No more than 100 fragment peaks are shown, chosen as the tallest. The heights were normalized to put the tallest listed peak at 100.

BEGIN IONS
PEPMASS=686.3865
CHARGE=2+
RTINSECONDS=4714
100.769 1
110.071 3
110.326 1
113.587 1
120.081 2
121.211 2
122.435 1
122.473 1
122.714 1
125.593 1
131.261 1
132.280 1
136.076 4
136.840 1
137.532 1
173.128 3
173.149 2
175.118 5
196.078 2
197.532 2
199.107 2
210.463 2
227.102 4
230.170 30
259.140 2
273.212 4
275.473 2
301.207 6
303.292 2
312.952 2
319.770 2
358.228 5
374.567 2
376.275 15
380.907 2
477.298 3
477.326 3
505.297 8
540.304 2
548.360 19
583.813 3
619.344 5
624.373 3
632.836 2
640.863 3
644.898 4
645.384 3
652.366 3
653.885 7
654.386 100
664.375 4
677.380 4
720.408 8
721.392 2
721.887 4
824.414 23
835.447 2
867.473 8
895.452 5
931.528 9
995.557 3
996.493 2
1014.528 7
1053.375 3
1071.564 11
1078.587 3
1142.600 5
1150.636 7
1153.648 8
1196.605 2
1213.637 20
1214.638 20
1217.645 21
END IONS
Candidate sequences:
  [TMT6plex]-AGFFGDATK[TMT6plex] [99%]
Chemical formula: C58[13C]8H100N12[15N]2O17; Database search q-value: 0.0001; Organism: Felis catus; Observed mass: 1370.758 Da; Residues the ladder does not order: G5-D6
Matched peaks:
mz,ion
120.081,immonium F
230.170,tag ion
273.212,a1
301.207,b1
358.228,b2
376.275,y1
477.298,a3
477.326,y2
505.297,b3
548.360,y3
624.373,a4
645.384,y4-H2O
652.366,b4
677.380,parent-H2O^2
720.408,y5
824.414,b6
867.473,y6
895.452,b7
996.493,b8
1071.564,y8

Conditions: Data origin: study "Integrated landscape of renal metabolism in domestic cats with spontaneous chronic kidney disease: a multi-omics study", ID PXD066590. Source species: Felis catus. Sample details: material: kidney medulla. The protease used was trypsin. MS instrument: Orbitrap Fusion Lumos.